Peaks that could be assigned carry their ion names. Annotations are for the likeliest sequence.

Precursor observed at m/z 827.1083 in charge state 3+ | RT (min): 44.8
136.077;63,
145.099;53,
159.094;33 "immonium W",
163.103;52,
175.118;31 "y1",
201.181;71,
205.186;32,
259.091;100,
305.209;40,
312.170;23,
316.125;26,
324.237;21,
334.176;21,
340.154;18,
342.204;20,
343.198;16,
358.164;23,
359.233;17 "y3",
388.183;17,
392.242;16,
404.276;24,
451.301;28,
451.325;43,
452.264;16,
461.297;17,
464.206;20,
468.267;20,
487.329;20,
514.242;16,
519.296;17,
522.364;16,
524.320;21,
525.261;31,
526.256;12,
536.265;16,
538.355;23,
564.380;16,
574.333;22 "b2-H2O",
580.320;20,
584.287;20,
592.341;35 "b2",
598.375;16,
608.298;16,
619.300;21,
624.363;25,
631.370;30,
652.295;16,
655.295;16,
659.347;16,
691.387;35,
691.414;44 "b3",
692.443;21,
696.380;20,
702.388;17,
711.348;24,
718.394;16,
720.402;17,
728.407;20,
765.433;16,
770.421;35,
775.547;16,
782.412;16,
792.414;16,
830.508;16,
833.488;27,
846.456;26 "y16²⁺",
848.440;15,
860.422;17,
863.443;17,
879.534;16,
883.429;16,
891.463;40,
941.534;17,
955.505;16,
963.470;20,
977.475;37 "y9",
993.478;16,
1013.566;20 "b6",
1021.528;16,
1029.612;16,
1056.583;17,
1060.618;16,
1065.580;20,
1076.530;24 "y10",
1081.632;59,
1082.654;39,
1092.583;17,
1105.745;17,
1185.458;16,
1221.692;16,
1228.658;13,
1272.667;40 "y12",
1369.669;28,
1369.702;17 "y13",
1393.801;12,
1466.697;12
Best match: (itraq8)-TWVPPQPPPVVMSEAAEAIR
Reliability: probable
Bond coverage: 10 of 19 | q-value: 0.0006 | Observed mass: 2478.303 Da | Stretches of unproven order: T1-W2, P5-Q6, P9-V10, M12-E17, A18-I19

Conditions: Species of origin: Arachis hypogaea. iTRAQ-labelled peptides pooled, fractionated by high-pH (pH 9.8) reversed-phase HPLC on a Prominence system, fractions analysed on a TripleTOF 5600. Sample details: run type: fraction series; material: shell; extract: high-pH reversed-phase peptide fraction; itraq channels: mixed treatment conditions. For digestion, trypsin was used. Acquisition was done on TripleTOF 5600.